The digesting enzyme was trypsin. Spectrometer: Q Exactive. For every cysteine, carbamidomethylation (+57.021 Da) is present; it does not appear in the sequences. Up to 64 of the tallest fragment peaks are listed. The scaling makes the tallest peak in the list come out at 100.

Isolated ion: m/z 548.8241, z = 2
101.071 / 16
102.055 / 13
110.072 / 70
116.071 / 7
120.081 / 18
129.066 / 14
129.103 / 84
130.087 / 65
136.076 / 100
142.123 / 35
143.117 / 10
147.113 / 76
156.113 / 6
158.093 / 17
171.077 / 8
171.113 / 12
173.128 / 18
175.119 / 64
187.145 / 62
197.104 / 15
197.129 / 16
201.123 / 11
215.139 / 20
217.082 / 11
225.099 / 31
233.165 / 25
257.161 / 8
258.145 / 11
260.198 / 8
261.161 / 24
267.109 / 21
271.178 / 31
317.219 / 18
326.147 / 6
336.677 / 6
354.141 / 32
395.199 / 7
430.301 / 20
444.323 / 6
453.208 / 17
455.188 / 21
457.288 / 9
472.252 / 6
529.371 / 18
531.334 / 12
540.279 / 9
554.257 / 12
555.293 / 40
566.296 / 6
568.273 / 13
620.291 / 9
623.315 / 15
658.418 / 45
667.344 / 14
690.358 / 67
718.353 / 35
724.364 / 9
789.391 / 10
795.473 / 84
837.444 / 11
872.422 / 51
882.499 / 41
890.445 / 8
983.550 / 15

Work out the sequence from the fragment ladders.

The neutral mass calculated from the precursor m/z 548.8241 and charge 2+ is 1095.634 Da.

Take water plus a proton (19.018) as the start and read the y series from the C-terminus:
y1 147.113: +128.095 = K
y2 260.198: +113.085 = L/I
y3 317.219: +57.021 = G
y4 430.301: +113.082 = L/I
y5 529.371: +99.070 = V
y6 658.418: +129.047 = E
y7 795.473: +137.055 = H
y8 882.499: +87.026 = S
y9 983.550: +101.051 = T
From the last y ion to the intact peptide (MH+): 113.09 = L/I

The b ladder begins at 1.007 (a proton) and is read from the N-terminus:
b2 215.139: +214.132 = a gap (could be L/I + T, in either order)
b ion 568.273: +353.134 = a stretch of undetermined residues
b ion 667.344: +99.071 = V
b ion 837.444: +170.100 = a gap (could be A + V, or G + L/I, in either order)
Gap between the last b ion and the whole peptide (MH+, less water): 241.19 = a gap (could be K + L/I, in either order)

ITSHEVLGLK, calculated mass 1095.629 Da, is the peptide that was matched. Telling L from I takes more than these masses.

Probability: 0.99
Ion assignments:
102.055  Imm-E
110.072  Imm-H
129.103  y1-H2O
130.087  y1-NH3
147.113  y1
187.145  a2
197.129  b2-H2O
215.139  b2
260.198  y2
317.219  y3
326.147  internal-TSH
354.141  internal-SHE
430.301  y4
453.208  internal-SHEV
455.188  internal-TSHE
529.371  y5
540.279  a5
568.273  b5
658.418  y6
667.344  b6
795.473  y7
837.444  b8
882.499  y8
983.550  y9